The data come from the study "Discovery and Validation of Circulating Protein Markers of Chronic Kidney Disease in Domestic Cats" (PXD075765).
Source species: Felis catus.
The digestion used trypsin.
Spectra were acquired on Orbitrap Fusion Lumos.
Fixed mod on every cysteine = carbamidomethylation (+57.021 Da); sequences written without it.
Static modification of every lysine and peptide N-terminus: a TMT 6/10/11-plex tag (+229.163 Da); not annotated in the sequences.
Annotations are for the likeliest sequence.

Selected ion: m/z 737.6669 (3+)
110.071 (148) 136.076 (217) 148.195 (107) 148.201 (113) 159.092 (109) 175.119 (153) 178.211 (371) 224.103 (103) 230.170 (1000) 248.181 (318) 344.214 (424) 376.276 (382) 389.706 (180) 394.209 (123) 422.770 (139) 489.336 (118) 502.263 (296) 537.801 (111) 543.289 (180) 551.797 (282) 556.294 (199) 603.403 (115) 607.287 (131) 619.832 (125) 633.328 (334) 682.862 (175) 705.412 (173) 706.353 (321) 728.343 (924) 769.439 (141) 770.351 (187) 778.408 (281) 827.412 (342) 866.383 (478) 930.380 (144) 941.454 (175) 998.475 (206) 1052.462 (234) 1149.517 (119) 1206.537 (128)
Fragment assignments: 175.119 [y1 +R] | 607.287 [y5] | 770.351 [y6 +Y] | 930.380 [y7 +C] | 344.214 [b1 +N] | 556.294 [b3 +PD] | 728.343 [b5 +GD] | 827.412 [b6 +V] | 941.454 [b7 +N] | 998.475 [b8 +G] | 543.289 [y5-64] | 706.353 [y6-64] | 866.383 [y7-64] | 1052.462 [y8-64] | 1149.517 [y9-64] | 1206.537 [y10-64] | 136.076 [Y immonium] | 159.092 [W immonium] | 230.170 [cleaved tag]
Proposed peptides:
- NPDGDVNGPWCYTM[Oxidation]SPR: 99%
Mods: oxidation on M14
Formula: C91[13C]4H140N25[15N]O31S2
Calculated monoisotopic mass: 2209.9724 Da
Precursor mass error: +2.9 ppm
Intensity explained: 58%
Bonds covered: 10 of 16
Protein's organism: Felis catus
Observed mass: 2209.979 Da
Residues the ladder does not order: P2-D3, G4-D5, P9-W10, T13-P16